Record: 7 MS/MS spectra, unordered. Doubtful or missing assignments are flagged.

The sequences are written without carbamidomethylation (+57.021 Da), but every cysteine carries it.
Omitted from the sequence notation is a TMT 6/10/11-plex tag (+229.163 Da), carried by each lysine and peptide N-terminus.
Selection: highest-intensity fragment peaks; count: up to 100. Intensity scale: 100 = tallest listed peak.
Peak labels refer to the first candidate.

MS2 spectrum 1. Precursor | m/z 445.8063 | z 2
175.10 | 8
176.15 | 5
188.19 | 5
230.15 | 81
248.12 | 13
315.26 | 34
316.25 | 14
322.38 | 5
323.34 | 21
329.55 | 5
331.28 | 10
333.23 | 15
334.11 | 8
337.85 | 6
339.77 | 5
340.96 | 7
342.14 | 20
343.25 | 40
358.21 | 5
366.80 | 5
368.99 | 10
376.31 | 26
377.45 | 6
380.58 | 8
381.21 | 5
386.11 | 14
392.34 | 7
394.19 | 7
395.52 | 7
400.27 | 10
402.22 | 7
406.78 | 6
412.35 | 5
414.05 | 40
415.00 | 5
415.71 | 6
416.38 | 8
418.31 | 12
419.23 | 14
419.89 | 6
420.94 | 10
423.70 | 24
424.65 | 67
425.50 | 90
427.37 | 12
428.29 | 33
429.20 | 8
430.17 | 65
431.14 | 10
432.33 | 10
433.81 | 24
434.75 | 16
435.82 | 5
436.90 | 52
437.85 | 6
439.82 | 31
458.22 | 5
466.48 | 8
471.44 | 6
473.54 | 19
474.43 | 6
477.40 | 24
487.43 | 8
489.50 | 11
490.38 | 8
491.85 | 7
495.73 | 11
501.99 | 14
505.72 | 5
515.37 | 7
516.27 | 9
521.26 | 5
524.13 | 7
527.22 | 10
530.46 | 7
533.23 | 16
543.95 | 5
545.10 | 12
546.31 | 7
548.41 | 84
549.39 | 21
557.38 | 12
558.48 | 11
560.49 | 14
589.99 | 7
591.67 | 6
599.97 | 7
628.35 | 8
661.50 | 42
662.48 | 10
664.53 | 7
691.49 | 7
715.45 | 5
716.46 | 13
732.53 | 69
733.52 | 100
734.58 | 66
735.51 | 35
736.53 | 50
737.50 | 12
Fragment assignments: none
Possible sequences: unassigned

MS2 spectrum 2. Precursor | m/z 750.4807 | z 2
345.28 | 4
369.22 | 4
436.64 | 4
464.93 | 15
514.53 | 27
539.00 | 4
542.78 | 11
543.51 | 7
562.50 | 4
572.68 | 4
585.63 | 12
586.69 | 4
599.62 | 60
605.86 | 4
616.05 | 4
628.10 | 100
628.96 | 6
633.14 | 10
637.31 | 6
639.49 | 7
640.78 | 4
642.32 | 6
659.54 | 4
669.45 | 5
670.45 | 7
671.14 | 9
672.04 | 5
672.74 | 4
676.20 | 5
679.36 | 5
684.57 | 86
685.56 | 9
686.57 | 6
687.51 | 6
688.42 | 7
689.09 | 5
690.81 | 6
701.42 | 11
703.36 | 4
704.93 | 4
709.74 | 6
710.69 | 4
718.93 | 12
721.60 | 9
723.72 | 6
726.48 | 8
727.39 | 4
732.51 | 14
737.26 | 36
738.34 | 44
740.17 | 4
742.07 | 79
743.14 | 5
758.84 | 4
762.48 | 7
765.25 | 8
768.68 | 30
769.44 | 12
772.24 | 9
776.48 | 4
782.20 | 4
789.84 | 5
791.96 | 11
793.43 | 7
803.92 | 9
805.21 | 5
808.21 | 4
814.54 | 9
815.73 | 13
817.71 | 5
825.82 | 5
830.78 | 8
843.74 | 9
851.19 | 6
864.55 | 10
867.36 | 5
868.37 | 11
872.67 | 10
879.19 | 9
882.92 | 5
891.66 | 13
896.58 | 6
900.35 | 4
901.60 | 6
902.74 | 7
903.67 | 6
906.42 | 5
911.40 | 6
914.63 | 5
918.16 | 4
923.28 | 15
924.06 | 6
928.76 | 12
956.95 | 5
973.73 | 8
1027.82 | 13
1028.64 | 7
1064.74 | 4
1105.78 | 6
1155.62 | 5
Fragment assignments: none
Possible sequences: no confident match

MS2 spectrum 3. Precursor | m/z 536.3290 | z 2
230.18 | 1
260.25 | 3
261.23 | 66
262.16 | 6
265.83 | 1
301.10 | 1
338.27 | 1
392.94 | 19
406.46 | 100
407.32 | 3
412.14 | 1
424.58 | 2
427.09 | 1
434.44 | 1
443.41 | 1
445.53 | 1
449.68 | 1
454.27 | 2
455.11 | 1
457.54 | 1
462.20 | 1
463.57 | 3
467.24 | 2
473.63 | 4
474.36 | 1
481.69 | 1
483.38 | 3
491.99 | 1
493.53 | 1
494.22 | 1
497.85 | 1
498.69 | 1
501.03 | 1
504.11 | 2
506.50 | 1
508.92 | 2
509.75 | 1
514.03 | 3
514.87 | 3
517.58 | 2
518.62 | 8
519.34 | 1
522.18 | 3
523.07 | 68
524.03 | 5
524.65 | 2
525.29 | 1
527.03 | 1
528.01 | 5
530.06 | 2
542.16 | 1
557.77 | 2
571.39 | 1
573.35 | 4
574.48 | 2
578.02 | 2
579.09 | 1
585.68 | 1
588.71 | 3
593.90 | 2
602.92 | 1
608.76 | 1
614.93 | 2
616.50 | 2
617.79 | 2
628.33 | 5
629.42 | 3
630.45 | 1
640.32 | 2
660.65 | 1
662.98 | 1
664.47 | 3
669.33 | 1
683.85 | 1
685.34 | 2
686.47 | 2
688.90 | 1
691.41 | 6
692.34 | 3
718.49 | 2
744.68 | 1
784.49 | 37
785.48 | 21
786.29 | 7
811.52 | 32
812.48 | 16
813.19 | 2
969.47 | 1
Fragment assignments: none
Possible sequences: none found

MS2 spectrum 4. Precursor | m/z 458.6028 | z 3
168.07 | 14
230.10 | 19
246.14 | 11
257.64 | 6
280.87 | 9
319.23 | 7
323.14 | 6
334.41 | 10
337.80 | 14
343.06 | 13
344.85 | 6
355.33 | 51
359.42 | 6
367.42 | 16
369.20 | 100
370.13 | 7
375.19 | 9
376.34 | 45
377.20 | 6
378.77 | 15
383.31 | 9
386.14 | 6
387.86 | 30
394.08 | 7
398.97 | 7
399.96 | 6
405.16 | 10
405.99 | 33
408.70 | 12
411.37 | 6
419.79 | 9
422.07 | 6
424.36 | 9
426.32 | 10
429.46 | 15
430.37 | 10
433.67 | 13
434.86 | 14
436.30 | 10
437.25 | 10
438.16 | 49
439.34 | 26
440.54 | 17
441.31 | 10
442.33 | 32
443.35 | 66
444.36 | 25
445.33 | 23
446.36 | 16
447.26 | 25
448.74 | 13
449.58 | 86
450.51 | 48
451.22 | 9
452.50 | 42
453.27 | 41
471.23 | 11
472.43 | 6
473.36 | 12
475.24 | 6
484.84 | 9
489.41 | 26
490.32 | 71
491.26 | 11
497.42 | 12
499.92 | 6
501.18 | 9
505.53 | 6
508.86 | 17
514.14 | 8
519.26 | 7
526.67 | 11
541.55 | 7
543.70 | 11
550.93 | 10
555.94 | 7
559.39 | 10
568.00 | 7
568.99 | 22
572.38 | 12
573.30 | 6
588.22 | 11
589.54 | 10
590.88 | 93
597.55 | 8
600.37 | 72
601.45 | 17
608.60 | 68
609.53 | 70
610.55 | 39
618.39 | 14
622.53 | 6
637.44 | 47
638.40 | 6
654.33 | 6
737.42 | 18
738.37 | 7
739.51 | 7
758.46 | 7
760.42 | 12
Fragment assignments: 376.34 y1+ +K, 490.32 y2+ +N, 637.44 y3+ +F, 387.86 y4++ +H, 452.50 y5++ +E, 471.23 b2+ +IQ, 600.37 b3+ +E, 737.42 b4+ +H, 369.20 b4++, 499.92 b6++ +FN, 572.38 a3+, 377.20 y1+ iso1, 491.26 y2+ iso1, 601.45 b3+ iso1, 638.40 y3+ iso1, 738.37 b4+ iso1
Possible sequences:
#1 IQEHFNK	75%
#2 something unlisted	25%

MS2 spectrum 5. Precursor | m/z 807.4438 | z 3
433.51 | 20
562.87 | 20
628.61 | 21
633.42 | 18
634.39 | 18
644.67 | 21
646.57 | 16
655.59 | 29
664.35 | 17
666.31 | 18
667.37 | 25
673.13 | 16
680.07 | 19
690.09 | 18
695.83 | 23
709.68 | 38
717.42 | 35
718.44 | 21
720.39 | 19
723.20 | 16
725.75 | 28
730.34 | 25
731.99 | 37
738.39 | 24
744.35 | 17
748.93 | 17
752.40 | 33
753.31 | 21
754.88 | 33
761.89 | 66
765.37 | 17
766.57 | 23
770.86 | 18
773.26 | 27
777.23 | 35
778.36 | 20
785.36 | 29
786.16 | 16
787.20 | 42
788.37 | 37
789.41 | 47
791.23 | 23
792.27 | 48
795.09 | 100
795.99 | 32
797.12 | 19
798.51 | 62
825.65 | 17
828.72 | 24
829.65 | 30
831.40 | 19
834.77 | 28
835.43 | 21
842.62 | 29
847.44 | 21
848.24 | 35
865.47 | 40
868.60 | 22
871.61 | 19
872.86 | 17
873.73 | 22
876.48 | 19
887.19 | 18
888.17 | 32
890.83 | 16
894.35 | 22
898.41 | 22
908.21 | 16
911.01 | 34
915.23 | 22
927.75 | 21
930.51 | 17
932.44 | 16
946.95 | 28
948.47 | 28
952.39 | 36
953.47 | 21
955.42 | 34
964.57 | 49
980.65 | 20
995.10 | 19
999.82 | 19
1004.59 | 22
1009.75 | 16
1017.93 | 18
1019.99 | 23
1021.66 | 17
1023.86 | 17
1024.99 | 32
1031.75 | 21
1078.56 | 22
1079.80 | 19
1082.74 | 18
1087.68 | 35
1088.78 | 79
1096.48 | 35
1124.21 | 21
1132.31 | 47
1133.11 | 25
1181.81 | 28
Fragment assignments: none
Possible sequences: no reliable match

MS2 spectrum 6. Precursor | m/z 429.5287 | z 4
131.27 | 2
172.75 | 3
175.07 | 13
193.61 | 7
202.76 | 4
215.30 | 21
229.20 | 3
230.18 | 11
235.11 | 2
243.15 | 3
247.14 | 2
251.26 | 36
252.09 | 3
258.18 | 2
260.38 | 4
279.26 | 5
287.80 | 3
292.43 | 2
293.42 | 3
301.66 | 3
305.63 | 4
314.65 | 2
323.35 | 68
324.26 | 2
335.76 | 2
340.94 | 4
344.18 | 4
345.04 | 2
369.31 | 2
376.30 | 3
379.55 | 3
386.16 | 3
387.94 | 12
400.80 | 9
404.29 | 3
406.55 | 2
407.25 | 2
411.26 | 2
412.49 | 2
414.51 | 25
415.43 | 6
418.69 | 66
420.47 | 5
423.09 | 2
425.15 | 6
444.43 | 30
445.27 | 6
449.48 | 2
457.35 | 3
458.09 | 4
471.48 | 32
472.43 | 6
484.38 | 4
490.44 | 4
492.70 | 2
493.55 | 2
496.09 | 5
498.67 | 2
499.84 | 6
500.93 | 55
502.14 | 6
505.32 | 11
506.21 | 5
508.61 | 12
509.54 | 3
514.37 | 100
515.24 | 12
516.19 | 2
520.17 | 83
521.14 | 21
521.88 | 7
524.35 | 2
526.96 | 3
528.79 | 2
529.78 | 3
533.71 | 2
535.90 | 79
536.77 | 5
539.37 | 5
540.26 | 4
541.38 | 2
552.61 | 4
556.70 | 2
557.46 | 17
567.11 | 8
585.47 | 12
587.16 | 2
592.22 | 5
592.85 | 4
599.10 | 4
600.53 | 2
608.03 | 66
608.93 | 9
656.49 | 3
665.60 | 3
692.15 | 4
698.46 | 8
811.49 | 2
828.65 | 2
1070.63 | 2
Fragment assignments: none
Possible sequences: unknown

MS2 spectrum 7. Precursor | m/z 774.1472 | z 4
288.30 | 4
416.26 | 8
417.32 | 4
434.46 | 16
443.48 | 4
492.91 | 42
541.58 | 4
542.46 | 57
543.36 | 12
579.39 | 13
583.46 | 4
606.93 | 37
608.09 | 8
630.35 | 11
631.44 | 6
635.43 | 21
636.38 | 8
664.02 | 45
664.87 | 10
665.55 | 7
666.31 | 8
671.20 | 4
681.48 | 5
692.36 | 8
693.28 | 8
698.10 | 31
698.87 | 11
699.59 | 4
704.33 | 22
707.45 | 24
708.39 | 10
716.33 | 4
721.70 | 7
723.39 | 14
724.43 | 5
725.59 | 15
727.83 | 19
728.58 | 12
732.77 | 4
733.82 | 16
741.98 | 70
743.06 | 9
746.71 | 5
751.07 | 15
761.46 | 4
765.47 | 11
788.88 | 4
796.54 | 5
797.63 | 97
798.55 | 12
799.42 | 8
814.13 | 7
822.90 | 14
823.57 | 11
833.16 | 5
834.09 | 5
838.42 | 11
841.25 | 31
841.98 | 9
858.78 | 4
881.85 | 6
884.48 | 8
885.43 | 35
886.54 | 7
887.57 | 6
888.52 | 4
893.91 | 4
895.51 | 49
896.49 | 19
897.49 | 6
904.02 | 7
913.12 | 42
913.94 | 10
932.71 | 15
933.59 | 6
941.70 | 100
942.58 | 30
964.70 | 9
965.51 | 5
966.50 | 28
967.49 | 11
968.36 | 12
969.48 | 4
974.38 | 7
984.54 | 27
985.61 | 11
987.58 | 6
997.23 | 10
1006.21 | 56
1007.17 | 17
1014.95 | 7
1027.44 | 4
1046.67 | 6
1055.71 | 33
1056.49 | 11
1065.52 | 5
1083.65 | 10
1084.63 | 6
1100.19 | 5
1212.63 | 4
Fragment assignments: none
Possible sequences: no reliable match

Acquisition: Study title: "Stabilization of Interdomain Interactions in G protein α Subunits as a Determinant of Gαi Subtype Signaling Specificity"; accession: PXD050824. The sample was prepared from Homo sapiens. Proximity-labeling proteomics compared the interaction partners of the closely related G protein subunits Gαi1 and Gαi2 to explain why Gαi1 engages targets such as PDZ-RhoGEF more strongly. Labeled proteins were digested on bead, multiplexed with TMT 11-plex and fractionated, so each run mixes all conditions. On-bead tryptic digestion of proximity-labeled proteins, TMT 11-plex labeling, high-pH reversed-phase fractionation into eight fractions; nanoLC C18 50 cm, Orbitrap Fusion with multinotch SPS-MS3 quantitation. The peptides come from proteins digested with trypsin. Measured on Orbitrap Fusion (CID). Fragment m/z values are accurate only to about 0.5.